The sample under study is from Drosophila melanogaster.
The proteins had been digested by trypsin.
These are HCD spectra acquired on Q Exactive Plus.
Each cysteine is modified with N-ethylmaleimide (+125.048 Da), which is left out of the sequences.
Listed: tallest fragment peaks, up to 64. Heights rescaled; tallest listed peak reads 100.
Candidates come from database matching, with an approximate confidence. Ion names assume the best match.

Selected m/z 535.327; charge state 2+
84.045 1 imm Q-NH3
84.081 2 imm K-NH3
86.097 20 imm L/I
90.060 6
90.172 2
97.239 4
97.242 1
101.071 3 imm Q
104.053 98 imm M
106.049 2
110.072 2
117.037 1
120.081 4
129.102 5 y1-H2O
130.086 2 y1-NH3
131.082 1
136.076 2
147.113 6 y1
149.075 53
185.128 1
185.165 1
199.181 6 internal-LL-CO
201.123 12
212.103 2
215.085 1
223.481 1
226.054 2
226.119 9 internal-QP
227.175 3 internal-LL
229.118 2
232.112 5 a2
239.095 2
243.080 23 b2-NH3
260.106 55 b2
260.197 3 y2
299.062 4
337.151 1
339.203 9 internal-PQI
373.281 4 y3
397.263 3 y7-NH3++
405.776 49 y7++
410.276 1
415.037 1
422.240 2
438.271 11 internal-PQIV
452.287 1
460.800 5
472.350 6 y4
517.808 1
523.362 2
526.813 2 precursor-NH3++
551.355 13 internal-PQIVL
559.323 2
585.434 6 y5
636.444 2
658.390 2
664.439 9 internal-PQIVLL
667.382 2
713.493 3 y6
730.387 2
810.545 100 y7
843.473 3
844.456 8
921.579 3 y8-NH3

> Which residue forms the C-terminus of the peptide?
K, that is, lysine.

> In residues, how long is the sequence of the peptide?
9 amino acid residues.

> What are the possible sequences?
MQPQIVLLK
Reliability: 99%

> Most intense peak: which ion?
The m/z 810.545 peak is y7, meaning the last 7 residues (PQIVLLK), charge 1+.

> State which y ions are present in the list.
y1, y2, y3, y4, y5, y6 and y7.

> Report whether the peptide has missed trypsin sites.
Missed cleavages: none.

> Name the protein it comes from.
T-complex protein 1 subunit eta (CCT7, Q9VHL2), residues 1 to 9.